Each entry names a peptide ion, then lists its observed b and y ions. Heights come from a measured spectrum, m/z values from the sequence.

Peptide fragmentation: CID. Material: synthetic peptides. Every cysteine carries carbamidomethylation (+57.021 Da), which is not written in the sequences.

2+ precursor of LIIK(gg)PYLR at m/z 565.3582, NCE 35
<peaks>
452.274 <100%> (y6^2)
548.319 <57%> (y4)
790.457 <26%> (y5)
903.541 <25%> (y6)
582.397 <19%> (b4)
508.816 <13%> (y7^2)
227.175 <12%> (b2)
395.732 <7%> (y5^2)
340.259 <4%> (b3)
451.266 <4%> (y3)
955.598 <2%> (b7)
175.119 <1%> (y1)
288.203 <1%> (y2)
</peaks>

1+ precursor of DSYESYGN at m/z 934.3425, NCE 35
<peaks>
745.268 <100%> (b6)
802.289 <84%> (b7)
582.204 <26%> (b5)
440.178 <22%> (y4)
732.284 <22%> (y6)
569.220 <17%> (y5)
495.172 <12%> (b4)
353.146 <4%> (y3)
366.130 <3%> (b3)
819.316 <3%> (y7)
</peaks>

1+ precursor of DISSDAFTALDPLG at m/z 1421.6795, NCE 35
<peaks>
1136.511 <100%> (b11)
1021.484 <70%> (b10)
908.400 <63%> (b9)
1346.647 <52%> (b13)
837.362 <21%> (b8)
736.315 <12%> (b7)
686.372 <10%> (y7)
1233.563 <6%> (b12)
833.440 <5%> (y8)
1193.568 <4%> (y12)
1306.652 <4%> (y13)
589.246 <3%> (b6)
1106.536 <3%> (y11)
518.209 <2%> (b5)
585.324 <2%> (y6)
904.477 <2%> (y9)
1019.504 <1%> (y10)
</peaks>

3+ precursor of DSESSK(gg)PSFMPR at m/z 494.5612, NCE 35
<peaks>
367.686 <100%> (y6^2)
423.185 <83%> (b7^2)
532.271 <67%> (y8^2)
575.787 <52%> (y9^2)
488.755 <45%> (y7^2)
466.701 <39%> (b8^2)
640.309 <37%> (y10^2)
845.364 <24%> (b7)
748.311 <21%> (b6)
734.365 <20%> (y6)
403.212 <17%> (y3)
419.141 <15%> (b4)
374.659 <12%> (b6^2)
550.281 <12%> (y4)
175.119 <10%> (y1)
272.172 <9%> (y2)
637.313 <9%> (y5)
203.066 <8%> (b2)
332.109 <8%> (b3)
683.825 <8%> (y11^2)
506.173 <4%> (b5)
540.236 <4%> (b9^2)
605.756 <4%> (b10^2)
275.644 <3%> (y4^2)
654.282 <3%> (b11^2)
202.110 <2%> (y3^2)
932.396 <1%> (b8)
</peaks>

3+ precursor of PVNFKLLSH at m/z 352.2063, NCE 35
<peaks>
429.745 <100%> (y7^2)
469.277 <74%> (y4)
479.279 <71%> (y8^2)
156.077 <39%> (y1)
235.142 <31%> (y4^2)
243.109 <27%> (y2)
311.171 <24%> (b3)
458.240 <20%> (b4)
356.193 <18%> (y3)
197.128 <16%> (b2)
586.335 <16%> (b5)
293.671 <14%> (b5^2)
372.724 <9%> (y6^2)
597.372 <6%> (y5)
406.755 <5%> (b7^2)
299.190 <3%> (y5^2)
450.271 <3%> (b8^2)
744.440 <3%> (y6)
</peaks>

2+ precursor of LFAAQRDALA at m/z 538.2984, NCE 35
<peaks>
493.775 <100%> (b9^2)
481.756 <46%> (y9^2)
815.437 <46%> (y8)
437.233 <31%> (b8^2)
873.458 <31%> (b8)
673.363 <15%> (y6)
744.400 <15%> (y7)
261.160 <8%> (b2)
687.394 <8%> (b6)
962.505 <8%> (y9)
</peaks>

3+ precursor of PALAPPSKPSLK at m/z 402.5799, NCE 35
<peaks>
427.261 <100%> (y8^2)
554.840 <60%> (y11^2)
519.321 <36%> (y10^2)
353.218 <20%> (b4)
444.282 <20%> (y4)
462.779 <19%> (y9^2)
169.097 <16%> (b2)
282.181 <10%> (b3)
450.271 <10%> (b5)
634.356 <9%> (b7)
756.461 <7%> (y7)
659.409 <6%> (y6)
147.113 <5%> (y1)
378.734 <4%> (y7^2)
853.514 <4%> (y8)
530.313 <3%> (b11^2)
547.324 <3%> (b6)
286.692 <2%> (y5^2)
572.377 <2%> (y5)
260.197 <1%> (y2)
347.229 <1%> (y3)
381.729 <1%> (b8^2)
473.771 <1%> (b10^2)
</peaks>

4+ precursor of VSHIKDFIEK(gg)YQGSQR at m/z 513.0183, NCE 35
<peaks>
447.231 <100%> (y4)
621.655 <58%> (y14^3)
535.287 <45%> (b9^2)
650.666 <36%> (y15^3)
492.261 <25%> (b11^3)
575.969 <24%> (y13^3)
575.290 <22%> (y5)
437.907 <19%> (b10^3)
457.233 <17%> (y10^3)
390.210 <14%> (y3)
470.766 <14%> (b8^2)
555.270 <12%> (y8^2)
738.353 <12%> (y6)
611.812 <11%> (y9^2)
490.749 <10%> (y7^2)
656.356 <10%> (b10^2)
495.576 <9%> (y11^3)
414.224 <8%> (b7^2)
538.274 <8%> (y12^3)
437.251 <7%> (b4)
324.167 <6%> (b3)
553.954 <6%> (b13^3)
737.888 <6%> (b11^2)
288.148 <5%> (y5^2)
303.178 <5%> (y2)
340.690 <4%> (b6^2)
565.346 <4%> (b5)
680.373 <4%> (b6)
685.347 <4%> (y10^2)
187.108 <3%> (b2)
369.680 <3%> (y6^2)
742.860 <3%> (y11^2)
827.441 <3%> (b7)
175.119 <2%> (y1)
408.211 <2%> (y9^3)
625.651 <2%> (b15^3)
806.908 <2%> (y12^2)
863.450 <2%> (y13^2)
940.525 <2%> (b8)
283.176 <1%> (b5^2)
370.516 <1%> (y8^3)
582.965 <1%> (b14^3)
801.917 <1%> (b12^2)
1069.568 <1%> (b9)
</peaks>

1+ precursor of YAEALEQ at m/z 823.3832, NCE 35
<peaks>
677.314 <100%> (b6)
548.271 <50%> (b5)
435.187 <13%> (b4)
589.283 <9%> (y5)
364.150 <7%> (b3)
389.203 <7%> (y3)
460.240 <4%> (y4)
276.119 <3%> (y2)
660.320 <2%> (y6)
</peaks>

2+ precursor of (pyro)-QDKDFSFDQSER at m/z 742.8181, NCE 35
<peaks>
868.380 <100%> (y7)
519.252 <61%> (y4)
1015.448 <60%> (y8)
781.348 <47%> (y6)
634.279 <41%> (y5)
966.384 <36%> (b8)
470.188 <35%> (b4)
617.257 <34%> (b5)
1130.475 <32%> (y9)
629.789 <29%> (y10^2)
391.194 <13%> (y3)
704.289 <8%> (b6)
851.357 <7%> (b7)
355.161 <5%> (b3)
687.302 <5%> (y11^2)
304.162 <3%> (y2)
434.693 <3%> (y7^2)
1094.443 <3%> (b9)
1310.517 <3%> (b11)
483.696 <1%> (b8^2)
565.741 <1%> (y9^2)
</peaks>